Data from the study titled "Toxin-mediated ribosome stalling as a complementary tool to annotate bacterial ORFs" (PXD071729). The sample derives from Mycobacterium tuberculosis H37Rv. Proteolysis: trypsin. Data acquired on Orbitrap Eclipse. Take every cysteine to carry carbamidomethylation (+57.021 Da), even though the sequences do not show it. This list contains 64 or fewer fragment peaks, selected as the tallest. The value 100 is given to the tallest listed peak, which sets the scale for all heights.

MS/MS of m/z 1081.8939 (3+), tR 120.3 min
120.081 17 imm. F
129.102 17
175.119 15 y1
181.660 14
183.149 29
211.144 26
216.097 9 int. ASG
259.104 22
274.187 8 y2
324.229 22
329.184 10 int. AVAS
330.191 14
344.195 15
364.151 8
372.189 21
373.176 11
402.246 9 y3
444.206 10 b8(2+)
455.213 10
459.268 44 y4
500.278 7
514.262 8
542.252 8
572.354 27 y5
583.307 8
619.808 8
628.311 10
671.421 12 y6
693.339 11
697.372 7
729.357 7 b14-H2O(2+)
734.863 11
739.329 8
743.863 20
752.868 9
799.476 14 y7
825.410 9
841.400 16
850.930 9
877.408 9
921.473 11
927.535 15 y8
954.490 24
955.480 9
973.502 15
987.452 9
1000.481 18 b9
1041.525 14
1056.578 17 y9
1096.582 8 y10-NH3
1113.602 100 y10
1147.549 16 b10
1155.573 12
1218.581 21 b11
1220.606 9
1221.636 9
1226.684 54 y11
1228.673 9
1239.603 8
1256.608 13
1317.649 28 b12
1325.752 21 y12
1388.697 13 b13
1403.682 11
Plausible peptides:
#1 YSEAAVEHLFAVASGLDSAVIGEQQVLGQVR: 0.99
PTMs: none | Calculated monoisotopic mass: 3242.6572 Da | Explained intensity: 49% | Cleavages seen: 18 of 30 | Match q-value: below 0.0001 | From protein: Glutamyl-tRNA reductase (hemA, P9WMP7) | Position in protein: 92-122